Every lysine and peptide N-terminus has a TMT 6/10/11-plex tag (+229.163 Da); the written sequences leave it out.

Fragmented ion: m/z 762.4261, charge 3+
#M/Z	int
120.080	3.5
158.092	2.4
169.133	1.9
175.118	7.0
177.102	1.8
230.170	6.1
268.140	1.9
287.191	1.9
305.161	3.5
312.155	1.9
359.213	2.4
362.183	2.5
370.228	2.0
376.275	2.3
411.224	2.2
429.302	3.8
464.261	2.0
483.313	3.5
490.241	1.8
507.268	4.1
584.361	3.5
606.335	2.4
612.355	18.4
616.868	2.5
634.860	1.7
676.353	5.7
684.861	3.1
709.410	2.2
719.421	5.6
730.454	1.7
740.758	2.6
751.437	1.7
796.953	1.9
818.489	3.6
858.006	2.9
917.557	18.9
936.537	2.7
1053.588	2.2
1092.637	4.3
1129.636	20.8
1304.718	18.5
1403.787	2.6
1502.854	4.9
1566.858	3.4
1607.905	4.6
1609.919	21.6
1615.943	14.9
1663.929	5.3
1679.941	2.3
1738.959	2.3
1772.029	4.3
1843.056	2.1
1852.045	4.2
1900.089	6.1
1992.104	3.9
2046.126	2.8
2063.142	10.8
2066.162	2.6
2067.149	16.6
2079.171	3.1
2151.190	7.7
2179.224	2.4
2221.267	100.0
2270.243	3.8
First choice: GM(ox)LEPVQRPDVVLVGAGFR
ID confidence: 0.99
Other candidates: -
Mods: oxidation on M2
Theoretical neutral mass: 2284.2565 Da
Error: +0.0 ppm
Bonds covered: 11 of 18
Neutral mass: 2284.256 Da
Fragment assignments:
1609.919  y(15)
1129.636  y(11)
917.557  y(9)
1304.718  b(10)-CH4SO
612.355  b(4)-CH4SO
1615.943  b(13)-CH4SO
175.118  y(1)
1900.089  b(17)-CH4SO
230.170  cleaved tag
676.353  b(4)
719.421  y(7)
1502.854  b(12)-CH4SO
1772.029  b(15)-CH4SO
1092.637  b(8)-CH4SO
1852.045  y(17)
507.268  y(5)
818.489  y(8)
120.080  Imm-F
483.313  b(3)-CH4SO
305.161  y(2)-NH3
1566.858  b(12)
684.861  b(10)(2+)
936.537  b(7)-CH4SO
1403.787  b(11)-CH4SO
362.183  y(3)-NH3
158.092  y(1)-NH3
606.335  y(6)
1738.959  y(16)
1679.941  b(13)
411.224  PDVV internal
709.410  b(5)-CH4SO
1843.056  b(16)-CH4SO
370.228  b(2)-CH4SO
796.953  y(15)-NH3(2+)
312.155  PDV internal
287.191  b(1)
490.241  y(5)-NH3
634.860  y(12)-NH3(2+)

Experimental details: Sampled organism(s): Canis lupus familiaris. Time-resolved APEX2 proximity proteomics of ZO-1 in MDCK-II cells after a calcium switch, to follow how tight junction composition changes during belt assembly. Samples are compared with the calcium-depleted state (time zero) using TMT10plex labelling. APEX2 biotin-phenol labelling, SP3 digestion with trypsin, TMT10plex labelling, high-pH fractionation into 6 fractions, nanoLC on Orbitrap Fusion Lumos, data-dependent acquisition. Sample details: strain: MDCK-II. Enzymatic digestion was performed using trypsin. The instrument was Orbitrap Fusion Lumos.